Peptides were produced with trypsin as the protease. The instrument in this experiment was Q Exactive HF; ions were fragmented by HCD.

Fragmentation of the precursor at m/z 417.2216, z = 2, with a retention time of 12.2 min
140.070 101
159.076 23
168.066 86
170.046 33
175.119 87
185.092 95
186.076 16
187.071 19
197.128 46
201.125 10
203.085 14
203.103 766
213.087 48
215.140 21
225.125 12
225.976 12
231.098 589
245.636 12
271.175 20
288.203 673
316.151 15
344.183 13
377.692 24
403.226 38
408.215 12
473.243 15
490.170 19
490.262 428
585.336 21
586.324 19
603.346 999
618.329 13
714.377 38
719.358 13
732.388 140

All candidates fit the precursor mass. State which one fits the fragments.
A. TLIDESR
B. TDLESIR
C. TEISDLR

Answer: C (TEISDLR).

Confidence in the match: 0.99
What each peak is: 175.119 = y1 | 201.125 = IS internal | 203.103 = a2 | 213.087 = b2-18 | 231.098 = b2 | 245.636 = y4^2 | 271.175 = y2-17 | 288.203 = y2 | 316.151 = ISD internal | 344.183 = b3 | 403.226 = y3 | 408.215 = precursor-18^2 | 490.262 = y4 | 585.336 = y5-18 | 586.324 = y5-17 | 603.346 = y5 | 714.377 = y6-18 | 732.388 = y6